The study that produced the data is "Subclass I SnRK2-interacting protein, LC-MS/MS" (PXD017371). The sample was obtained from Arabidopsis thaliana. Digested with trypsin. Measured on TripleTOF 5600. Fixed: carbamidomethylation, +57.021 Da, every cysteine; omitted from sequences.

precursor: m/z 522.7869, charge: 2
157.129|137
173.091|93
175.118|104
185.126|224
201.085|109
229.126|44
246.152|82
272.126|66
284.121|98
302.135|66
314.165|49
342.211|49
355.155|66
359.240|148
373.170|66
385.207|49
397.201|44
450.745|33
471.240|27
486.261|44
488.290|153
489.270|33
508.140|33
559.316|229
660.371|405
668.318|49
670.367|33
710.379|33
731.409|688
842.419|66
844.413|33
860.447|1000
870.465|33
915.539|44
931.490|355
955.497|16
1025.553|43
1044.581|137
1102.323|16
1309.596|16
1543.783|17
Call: LAEATAELAR [99%]
Calculated monoisotopic mass: 1043.5611 Da; Share of listed intensity explained: 82%; Precursor neutral mass: 1043.559 Da
Peak labels: 173.091 internal AT, 175.118 y1, 185.126 b2, 201.085 internal AE, 229.126 y2-NH3, 246.152 y2, 272.126 internal AEA, 302.135 internal EAT, 314.165 b3, 342.211 y3-NH3, 359.240 y3, 373.170 internal AEAT, 385.207 b4, 486.261 b5, 488.290 y4, 559.316 y5, 660.371 y6, 668.318 b7-H2O, 731.409 y7, 860.447 y8, 870.465 b9, 931.490 y9